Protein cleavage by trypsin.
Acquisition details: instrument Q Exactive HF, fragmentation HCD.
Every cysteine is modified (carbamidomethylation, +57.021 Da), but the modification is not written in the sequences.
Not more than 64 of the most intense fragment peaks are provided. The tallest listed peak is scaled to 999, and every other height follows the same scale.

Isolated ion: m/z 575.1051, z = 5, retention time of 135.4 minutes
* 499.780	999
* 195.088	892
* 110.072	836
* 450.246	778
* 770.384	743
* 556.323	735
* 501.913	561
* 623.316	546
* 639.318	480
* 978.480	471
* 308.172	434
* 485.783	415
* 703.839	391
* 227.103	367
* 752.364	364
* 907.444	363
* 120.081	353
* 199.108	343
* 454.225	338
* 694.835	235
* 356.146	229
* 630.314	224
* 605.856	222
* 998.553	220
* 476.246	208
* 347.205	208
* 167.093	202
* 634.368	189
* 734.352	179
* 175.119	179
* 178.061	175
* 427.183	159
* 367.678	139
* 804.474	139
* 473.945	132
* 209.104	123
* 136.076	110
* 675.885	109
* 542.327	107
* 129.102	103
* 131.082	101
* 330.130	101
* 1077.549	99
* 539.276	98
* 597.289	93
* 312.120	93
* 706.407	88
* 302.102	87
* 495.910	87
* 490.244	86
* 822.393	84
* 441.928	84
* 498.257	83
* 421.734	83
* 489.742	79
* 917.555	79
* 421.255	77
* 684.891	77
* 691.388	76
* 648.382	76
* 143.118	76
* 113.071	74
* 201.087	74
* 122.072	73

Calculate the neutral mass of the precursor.
2870.489 Da; that is (m/z − 1.00728) times 5.

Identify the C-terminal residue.
R, that is, arginine.

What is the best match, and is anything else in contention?
GHILNLGHGVLVGTPEEAVAHFFETAR
Confidence: almost certain
Next best: n/a

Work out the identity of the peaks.
ion	m/z
b10++	499.780
b2	195.088
imm(H)	110.072
b9++	450.246
y6	770.384
b11++	556.323
y13+++	501.913
y5	623.316
y11++	639.318
y8	978.480
b3	308.172
y12++	703.839
int. PE	227.103
y13++	752.364
y7	907.444
imm(F)	120.081
int. TP	199.108
y7++	454.225
y12-H2O++	694.835
int. PEE	356.146
y11-H2O++	630.314
b12++	605.856
b10	998.553
y4	476.246
y3	347.205
a2	167.093
b13++	634.368
y1	175.119
int. PEEA	427.183
int. AH	209.104
b14-H2O++	675.885
int. EEA	330.130
y9	1077.549
y9++	539.276
int. PEEAVA	597.289
int. EEA-H2O	312.120
y8++ isotope	490.244
y15-H2O++	822.393
b8++	421.734
y8++	489.742
b4	421.255
b14++	684.891
b6	648.382
int. EA	201.087

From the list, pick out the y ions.
y1, y3, y4, y5, y6, y7, y8, y9, y11, y12 and y13.

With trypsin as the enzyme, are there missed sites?
None present.

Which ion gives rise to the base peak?
The m/z 499.780 peak is b10++, meaning the first 10 residues (GHILNLGHGV), charge 2+.